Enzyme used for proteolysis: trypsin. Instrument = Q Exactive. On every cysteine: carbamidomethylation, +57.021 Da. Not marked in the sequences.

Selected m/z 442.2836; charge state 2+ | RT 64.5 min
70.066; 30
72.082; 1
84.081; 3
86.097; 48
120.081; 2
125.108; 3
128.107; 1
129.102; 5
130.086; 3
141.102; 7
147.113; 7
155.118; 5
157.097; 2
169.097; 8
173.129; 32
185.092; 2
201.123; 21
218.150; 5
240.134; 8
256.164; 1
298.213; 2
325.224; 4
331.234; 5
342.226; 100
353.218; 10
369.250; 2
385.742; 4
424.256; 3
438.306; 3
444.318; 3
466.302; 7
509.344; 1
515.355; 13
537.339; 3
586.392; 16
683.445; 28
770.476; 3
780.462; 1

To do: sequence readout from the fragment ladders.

Precursor (2+) at m/z 442.2836: neutral mass 882.553 Da.

y ions in order from the C-terminus, measured from water plus a proton (19.018):
y1 147.113: +128.095 = K
y2 218.150: +71.037 = A
y3 331.234: +113.084 = L/I
y4 444.318: +113.084 = L/I
y5 515.355: +71.037 = A
y6 586.392: +71.037 = A
y7 683.445: +97.053 = P
y8 770.476: +87.031 = S
From the final y ion to the whole peptide (MH+): 113.08 = L/I

Peptide matched to the spectrum: LSPAALLAK, computed mass 882.554 Da. Note that the steps do not separate L from I.

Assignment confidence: 99%
Explained peaks:
- 70.07: immonium P
- 84.08: immonium K-NH3
- 86.10: immonium L/I
- 129.10: y1-H2O
- 130.09: y1-NH3
- 141.10: int(PA-CO)
- 147.11: y1
- 157.10: int(SP-CO)
- 169.10: int(PA)
- 173.13: a2
- 185.09: int(SP)
- 201.12: b2
- 218.15: y2
- 240.13: int(PAA)
- 256.16: int(AAL)
- 298.21: int(ALL)
- 331.23: y3
- 342.23: y7^2
- 353.22: int(PAAL)
- 369.25: int(AALL)
- 385.74: y8^2
- 444.32: y4
- 466.30: int(PAALL)
- 515.36: y5
- 537.34: int(PAALLA)
- 586.39: y6
- 683.45: y7
- 770.48: y8